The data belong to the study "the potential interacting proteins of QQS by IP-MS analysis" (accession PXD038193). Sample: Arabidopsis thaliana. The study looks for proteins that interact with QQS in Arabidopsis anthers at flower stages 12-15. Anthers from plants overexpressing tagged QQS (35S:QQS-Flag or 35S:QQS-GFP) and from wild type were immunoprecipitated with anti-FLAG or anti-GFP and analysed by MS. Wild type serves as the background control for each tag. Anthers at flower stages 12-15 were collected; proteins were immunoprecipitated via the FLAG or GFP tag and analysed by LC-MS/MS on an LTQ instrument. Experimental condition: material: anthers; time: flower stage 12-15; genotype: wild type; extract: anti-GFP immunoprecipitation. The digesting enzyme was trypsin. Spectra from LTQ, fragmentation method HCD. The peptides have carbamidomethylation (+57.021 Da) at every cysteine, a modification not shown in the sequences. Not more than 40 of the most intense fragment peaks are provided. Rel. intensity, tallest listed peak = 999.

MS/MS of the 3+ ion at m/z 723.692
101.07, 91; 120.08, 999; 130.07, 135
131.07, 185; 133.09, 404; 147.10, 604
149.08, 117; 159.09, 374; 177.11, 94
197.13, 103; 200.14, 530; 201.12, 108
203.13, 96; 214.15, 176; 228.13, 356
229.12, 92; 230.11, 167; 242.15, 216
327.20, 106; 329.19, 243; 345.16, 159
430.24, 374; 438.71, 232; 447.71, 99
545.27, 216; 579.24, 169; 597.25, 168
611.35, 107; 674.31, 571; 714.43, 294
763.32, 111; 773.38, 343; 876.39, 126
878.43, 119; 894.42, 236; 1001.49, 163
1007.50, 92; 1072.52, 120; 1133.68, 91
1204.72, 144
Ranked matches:
1) NIVGNIGDQWADLVEDTPGR: 99%
Mods: none
Explained intensity: 42%
Bond coverage: 10 of 19
Measured neutral mass: 2168.054 Da
Specificity: one end was not made by the enzyme
Peak annotations: 101.07 immonium Q | 159.09 immonium W | 200.14 a_2 | 201.12 int DL-CO | 228.13 b_2 | 229.12 int DL | 327.20 b_3 | 329.19 y_3 | 430.24 y_4 | 545.27 y_5 | 611.35 b_6 | 674.31 y_6 | 773.38 y_7 | 1001.49 y_9 | 1072.52 y_10